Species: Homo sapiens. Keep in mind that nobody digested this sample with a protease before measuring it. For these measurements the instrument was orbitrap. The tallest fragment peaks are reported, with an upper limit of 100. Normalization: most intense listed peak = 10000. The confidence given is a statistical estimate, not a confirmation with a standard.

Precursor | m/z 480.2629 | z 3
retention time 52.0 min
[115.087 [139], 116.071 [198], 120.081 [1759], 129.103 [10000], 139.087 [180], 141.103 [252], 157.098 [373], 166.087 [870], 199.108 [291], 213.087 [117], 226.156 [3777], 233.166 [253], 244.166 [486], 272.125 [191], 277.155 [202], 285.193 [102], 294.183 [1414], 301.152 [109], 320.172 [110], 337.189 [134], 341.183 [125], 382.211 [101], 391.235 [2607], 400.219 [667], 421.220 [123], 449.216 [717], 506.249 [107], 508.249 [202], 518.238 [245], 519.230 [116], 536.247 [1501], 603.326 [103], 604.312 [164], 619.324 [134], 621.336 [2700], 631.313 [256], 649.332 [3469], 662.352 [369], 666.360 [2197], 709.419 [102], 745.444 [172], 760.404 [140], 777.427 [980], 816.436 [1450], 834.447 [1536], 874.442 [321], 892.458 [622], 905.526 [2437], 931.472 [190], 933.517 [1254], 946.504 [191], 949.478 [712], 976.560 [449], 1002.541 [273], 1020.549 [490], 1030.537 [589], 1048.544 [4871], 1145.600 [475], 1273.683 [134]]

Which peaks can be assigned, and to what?
166.087: y1, 294.183: y2, 391.235: y3, 662.352: y6, 320.172: b2, 449.216: b3, 536.247: b4, 649.332: b5, 777.427: b6, 834.447: b7, 933.517: b8, 1048.544: b9, 1145.600: b10, 1273.683: b11, 277.155: y2-NH3, 518.238: b4-H2O, 760.404: b6-NH3, 816.436: b7-H2O, 1030.537: b9-H2O, 421.220: a3, 508.249: a4, 621.336: a5, 905.526: a8, 1020.549: a9, 129.103: internal-GV-CO, 157.098: internal-GV, 213.087: internal-DP, 226.156: internal-PK, 272.125: internal-GVD, 285.193: internal-KGV, 341.183: internal-DPK, 400.219: internal-KGVD, 120.081: immonium F

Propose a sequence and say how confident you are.
1. RYESLKGVDPKF (secure, 99%)

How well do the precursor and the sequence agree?
We calculate m/z 480.2611, so the error is +3.6 ppm.

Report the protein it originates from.
Large ribosomal subunit protein eL29 (RPL29, P47914), residues 28 to 39.

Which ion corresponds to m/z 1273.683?
The peak at m/z 1273.683 comes from b11, that is, the first 11 residues (RYESLKGVDPK), charge 1+.